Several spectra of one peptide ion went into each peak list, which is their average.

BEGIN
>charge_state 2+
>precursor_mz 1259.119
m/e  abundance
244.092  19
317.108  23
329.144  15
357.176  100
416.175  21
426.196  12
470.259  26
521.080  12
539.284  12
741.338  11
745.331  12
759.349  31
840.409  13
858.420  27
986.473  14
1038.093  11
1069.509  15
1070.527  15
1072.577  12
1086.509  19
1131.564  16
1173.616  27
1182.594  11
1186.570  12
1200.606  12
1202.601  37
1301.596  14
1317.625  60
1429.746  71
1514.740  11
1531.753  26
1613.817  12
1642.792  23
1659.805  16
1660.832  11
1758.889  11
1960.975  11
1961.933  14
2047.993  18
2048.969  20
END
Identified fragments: 244.09 -> int DQ, 317.11 -> int SND, 329.14 -> y3-H2O, 357.18 -> b3, 416.18 -> int SNDV, 470.26 -> b4, 539.28 -> b5-H2O, 741.34 -> b7-H2O, 759.35 -> b7, 840.41 -> b8-H2O, 858.42 -> b8, 986.47 -> b9, 1069.51 -> b10-H2O, 1070.53 -> b10-H2O+i, 1131.56 -> y10, 1182.59 -> b11-H2O, 1200.61 -> b11, 1202.60 -> y11, 1317.63 -> y12, 1514.74 -> b14, 1531.75 -> y14, 1613.82 -> b15, 1642.79 -> y15-NH3, 1659.81 -> y15, 1660.83 -> y15+i, 1758.89 -> y16, 2047.99 -> y19, 2048.97 -> y19+i
Top hit: IDQLSSDVQTLN[Deamidated]AKVDQLSNDVN
P(correct): 90%
Mods: deamidation on N12; Matched intensity: 73%; Cleavages seen: 10 of 22; Source protein: Major outer membrane lipoprotein Lpp (lpp, P69776); Taxon: Escherichia coli; Order not fixed by the main ion series: I1-Q3, S5-D7, T10-L11, D16-N23

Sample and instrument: Taxon: Escherichia coli. Fragmentation type: HCD.